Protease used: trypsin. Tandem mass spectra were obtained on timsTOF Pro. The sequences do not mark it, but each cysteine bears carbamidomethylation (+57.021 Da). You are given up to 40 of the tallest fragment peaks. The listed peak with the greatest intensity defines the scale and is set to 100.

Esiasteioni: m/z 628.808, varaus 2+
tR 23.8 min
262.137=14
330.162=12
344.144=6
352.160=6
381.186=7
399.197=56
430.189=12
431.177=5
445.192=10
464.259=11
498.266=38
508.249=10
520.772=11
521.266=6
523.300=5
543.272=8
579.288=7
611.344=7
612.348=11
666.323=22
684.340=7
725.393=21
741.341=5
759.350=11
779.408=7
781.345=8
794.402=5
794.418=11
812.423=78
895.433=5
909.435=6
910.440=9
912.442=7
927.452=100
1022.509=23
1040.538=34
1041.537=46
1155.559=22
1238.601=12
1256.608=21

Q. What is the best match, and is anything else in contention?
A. TDLDSNLVHDK
Probability correct: 99%

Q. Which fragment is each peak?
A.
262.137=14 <y2>
330.162=12 <b3>
344.144=6 <int(DLD)>
352.160=6 <int(VHD)>
381.186=7 <y3-H2O>
399.197=56 <y3>
430.189=12 <int(LDSN)>
431.177=5 <int(DLDS)>
445.192=10 <b4>
464.259=11 <int(NLVH)>
498.266=38 <y4>
508.249=10 <none>
520.772=11 <y9++>
521.266=6 <none>
523.300=5 <none>
543.272=8 <none>
579.288=7 <none>
611.344=7 <y5>
612.348=11 <none>
666.323=22 <none>
684.340=7 <none>
725.393=21 <y6>
741.341=5 <b7-H2O>
759.350=11 <b7>
779.408=7 <none>
781.345=8 <none>
794.402=5 <none>
794.418=11 <y7-H2O>
812.423=78 <y7>
895.433=5 <none>
909.435=6 <y8-H2O>
910.440=9 <none>
912.442=7 <none>
927.452=100 <y8>
1022.509=23 <none>
1040.538=34 <y9>
1041.537=46 <none>
1155.559=22 <y10>
1238.601=12 <none>
1256.608=21 <parent>